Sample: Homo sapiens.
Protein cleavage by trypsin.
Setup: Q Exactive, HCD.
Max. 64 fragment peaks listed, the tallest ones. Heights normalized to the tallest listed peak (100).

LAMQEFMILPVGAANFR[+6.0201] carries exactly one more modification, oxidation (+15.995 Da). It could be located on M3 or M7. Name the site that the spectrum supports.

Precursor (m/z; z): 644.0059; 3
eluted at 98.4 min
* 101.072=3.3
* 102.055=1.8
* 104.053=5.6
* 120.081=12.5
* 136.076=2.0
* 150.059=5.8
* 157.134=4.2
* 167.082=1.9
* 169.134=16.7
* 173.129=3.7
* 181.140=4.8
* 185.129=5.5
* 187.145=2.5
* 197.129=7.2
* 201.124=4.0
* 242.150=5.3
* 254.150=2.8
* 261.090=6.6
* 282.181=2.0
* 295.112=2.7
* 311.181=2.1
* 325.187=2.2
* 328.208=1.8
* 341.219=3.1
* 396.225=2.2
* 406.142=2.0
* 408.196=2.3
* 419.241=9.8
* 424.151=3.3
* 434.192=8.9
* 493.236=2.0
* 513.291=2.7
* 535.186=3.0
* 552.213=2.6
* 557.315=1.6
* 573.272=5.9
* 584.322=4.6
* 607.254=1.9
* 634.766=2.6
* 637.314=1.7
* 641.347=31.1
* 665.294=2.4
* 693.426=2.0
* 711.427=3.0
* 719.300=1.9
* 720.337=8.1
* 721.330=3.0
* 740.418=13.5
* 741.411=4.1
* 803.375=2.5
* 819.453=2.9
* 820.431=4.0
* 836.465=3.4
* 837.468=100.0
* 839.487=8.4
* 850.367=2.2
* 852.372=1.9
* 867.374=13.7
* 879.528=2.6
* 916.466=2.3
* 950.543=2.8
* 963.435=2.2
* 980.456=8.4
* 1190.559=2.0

For b5 at 573.272 and b6 at 720.337, M7 gives a match and placement on M3 gives none. Position of the modification: M7. Written out: LAMQEFM[+15.9949]ILPVGAANFR[+6.0201].

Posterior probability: 0.99
Fragment ions: 101.072 (immonium Q) | 102.055 (immonium E) | 104.053 (immonium M) | 120.081 (immonium F) | 157.134 (a2) | 169.134 (internal PV-CO) | 181.140 (y1) | 185.129 (b2) | 197.129 (internal PV) | 254.150 (internal PVG) | 295.112 (internal FM[+15.9949]) | 311.181 (y2-NH3) | 325.187 (internal PVGA) | 328.208 (y2) | 396.225 (internal PVGAA) | 408.196 (internal FM[+15.9949]I) | 419.241 (y8²⁺) | 513.291 (y4) | 552.213 (internal QEFM[+15.9949]) | 573.272 (b5) | 584.322 (y5) | 641.347 (y6) | 720.337 (b6) | 740.418 (y7) | 803.375 (b7-CH4SO) | 820.431 (y8-NH3) | 837.468 (y8) | 867.374 (b7) | 916.466 (b8-CH4SO) | 950.543 (y9) | 963.435 (b8-NH3) | 980.456 (b8)